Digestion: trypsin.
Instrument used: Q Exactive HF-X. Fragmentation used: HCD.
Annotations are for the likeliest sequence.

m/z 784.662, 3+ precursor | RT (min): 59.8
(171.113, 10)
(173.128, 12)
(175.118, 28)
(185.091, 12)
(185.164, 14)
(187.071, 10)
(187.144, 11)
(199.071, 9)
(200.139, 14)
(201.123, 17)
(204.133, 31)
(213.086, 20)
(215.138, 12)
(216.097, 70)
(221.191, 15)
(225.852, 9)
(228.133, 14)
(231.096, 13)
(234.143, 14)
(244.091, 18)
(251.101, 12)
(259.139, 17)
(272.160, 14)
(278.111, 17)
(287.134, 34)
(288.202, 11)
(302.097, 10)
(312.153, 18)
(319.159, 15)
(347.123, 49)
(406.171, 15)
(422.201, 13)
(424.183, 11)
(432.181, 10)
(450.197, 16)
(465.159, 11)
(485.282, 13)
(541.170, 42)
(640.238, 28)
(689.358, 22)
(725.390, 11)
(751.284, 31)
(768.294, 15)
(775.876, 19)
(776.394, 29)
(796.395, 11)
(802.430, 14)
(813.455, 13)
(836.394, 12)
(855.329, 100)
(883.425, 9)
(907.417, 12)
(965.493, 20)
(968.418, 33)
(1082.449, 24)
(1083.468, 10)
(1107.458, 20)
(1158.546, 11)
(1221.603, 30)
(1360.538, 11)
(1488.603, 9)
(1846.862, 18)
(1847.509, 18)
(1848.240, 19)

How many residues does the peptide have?
It has 22 residues.

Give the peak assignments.
204.133: y2, 319.159: y3, 541.170: y4, 640.238: y5, 768.294: y6, 855.329: y7, 968.418: y8, 1082.449: y9, 1360.538: y11, 1488.603: y13, 216.097: b3, 287.134: b4, 450.197: b5, 751.284: b8, 1107.458: b12, 432.181: b5-H2O, 259.139: a4, 422.201: a5, 244.091: int(GAD), 302.097: int(GED), 465.159: int(YGED)

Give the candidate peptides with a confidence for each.
TGGAYGEDLGADYNLSQVC(cys)DGK (90%)